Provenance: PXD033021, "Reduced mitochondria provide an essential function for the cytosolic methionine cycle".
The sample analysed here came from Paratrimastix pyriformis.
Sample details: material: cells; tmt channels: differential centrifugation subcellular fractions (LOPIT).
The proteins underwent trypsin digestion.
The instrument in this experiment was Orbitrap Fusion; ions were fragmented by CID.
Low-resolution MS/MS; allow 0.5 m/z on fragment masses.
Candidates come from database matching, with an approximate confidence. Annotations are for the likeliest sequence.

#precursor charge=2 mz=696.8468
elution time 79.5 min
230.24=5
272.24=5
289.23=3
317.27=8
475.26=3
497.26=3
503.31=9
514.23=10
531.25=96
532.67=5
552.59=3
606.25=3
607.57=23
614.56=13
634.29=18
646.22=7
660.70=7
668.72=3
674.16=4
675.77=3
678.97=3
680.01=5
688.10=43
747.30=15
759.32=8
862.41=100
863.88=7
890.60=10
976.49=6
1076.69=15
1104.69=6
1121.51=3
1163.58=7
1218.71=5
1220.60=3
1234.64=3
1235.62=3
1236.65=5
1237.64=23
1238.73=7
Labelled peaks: 272.24 is y2-NH3+, 317.27 is b1+, 475.26 is a2+, 503.31 is b2+, 514.23 is y4-NH3+, 531.25 is y4+, 606.25 is a3+, 634.29 is b3+, 646.22 is y5+, 688.10 is prec-H2O++, 747.30 is b4+, 759.32 is y6+, 862.41 is b5+, 890.60 is y7+, 976.49 is b6+, 1076.69 is y8+, 1104.69 is b7+, 1218.71 is b8+
Peptide call: [TMT6plex]-SWMLDNQNR (99%)
PTMs: a TMT 6/10/11-plex tag on the N-terminus | Error: -2.0 ppm | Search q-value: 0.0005 | From protein: 26S proteasome non-ATPase regulatory subunit 3 (PAPYR_5327, A0ABQ8UKQ9) | Taxon: Paratrimastix pyriformis | Neutral mass: 1391.679 Da | Residues the ladder does not order: none